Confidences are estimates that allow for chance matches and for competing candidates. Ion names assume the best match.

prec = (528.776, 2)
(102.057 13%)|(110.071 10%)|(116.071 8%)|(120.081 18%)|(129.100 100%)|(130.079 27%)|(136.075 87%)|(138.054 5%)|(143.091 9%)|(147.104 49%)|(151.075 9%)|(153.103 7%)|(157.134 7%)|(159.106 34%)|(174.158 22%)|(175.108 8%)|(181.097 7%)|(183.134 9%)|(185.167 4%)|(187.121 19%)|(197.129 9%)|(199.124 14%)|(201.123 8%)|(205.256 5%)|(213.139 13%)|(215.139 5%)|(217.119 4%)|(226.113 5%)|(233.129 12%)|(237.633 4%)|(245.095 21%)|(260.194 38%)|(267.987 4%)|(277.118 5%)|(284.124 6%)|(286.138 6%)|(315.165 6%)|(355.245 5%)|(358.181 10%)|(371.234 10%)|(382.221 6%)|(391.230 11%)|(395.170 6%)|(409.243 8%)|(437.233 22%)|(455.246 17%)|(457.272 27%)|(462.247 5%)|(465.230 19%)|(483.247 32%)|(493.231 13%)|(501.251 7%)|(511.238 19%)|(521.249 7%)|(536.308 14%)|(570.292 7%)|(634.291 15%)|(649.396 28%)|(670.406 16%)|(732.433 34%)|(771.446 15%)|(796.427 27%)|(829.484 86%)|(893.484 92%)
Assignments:
y2 260.194
y4 536.308
y5 649.396
y6 796.427
y7 893.484
b4 521.249
y3-18 371.234
y6-64 732.433
y7-64 829.484
a2 233.129
internal-PM(+15.99)L 358.181
internal-PM(+15.99)LFE 634.291
imm(E) 102.057
imm(F) 120.081
imm(Y) 136.075
Leading candidate: YPM(+15.99)LFELK (50%); or YPM(+15.99)LFEIK (50%)
Measured neutral mass: 1055.537 Da

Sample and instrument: The digest was prepared with trypsin.